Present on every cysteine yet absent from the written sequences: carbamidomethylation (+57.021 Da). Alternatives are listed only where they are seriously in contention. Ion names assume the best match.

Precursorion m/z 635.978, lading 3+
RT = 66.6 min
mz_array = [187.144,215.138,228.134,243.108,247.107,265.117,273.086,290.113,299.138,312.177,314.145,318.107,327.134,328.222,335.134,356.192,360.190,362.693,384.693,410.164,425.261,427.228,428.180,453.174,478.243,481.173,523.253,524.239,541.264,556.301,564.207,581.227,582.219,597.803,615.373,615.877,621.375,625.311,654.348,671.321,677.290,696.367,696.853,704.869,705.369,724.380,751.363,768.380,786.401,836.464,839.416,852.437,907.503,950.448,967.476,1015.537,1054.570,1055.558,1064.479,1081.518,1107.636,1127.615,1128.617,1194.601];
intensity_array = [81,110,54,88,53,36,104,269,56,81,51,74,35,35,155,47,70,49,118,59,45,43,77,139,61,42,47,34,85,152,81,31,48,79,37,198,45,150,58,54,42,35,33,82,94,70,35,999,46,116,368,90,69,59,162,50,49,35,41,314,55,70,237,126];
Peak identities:
| m/z | ion |
|---|---|
| 312.18 | y2 +HR |
| 425.26 | y3 +L |
| 556.30 | y4 +M |
| 671.32 | y5 +D |
| 768.38 | y6 +P |
| 384.69 | y6(2+) |
| 839.42 | y7 +A |
| 967.48 | y8 +Q |
| 1081.52 | y9 +N |
| 541.26 | y9(2+) |
| 1194.60 | y10 +L |
| 597.80 | y10(2+) |
| 654.35 | y11(2+) +L |
| 704.87 | y12(2+) +T |
| 786.40 | y13(2+) +Y |
| 335.13 | b2 +[+43.0058]-QY |
| 950.45 | y8-NH3 |
| 318.11 | b2-NH3 |
| 481.17 | b3-NH3 |
| 582.22 | b4-NH3 |
| 187.14 | internal TL-CO |
| 215.14 | internal TL |
| 228.13 | internal LN |
| 243.11 | internal NQ |
| 247.11 | internal YT-H2O |
| 265.12 | internal YT |
| 299.14 | internal YY-CO |
| 314.15 | internal NQA |
| 327.13 | internal YY |
| 328.22 | internal TLL |
| 356.19 | internal LNQ |
| 427.23 | internal LNQA |
| 428.18 | internal YYT |
| 705.37 | y12(2+) isotope |
Candidate: [+43.0058]-QYYTLLNQAPDMLHR
Assignment confidence: 0.99
Molecular formula: C84H128N24O25S | Calculated monoisotopic mass: 1904.9203 Da | Source protein: Ras GTPase-activating protein-binding protein 1 (G3BP1, Q13283) | Position in protein: 18-32 | Protein's organism: Homo sapiens | Neutral mass: 1904.912 Da | Order taken from the database: Q1-Y2, H14-R15

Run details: Material from Homo sapiens was analysed. Protease: trypsin. Frag. method: HCD.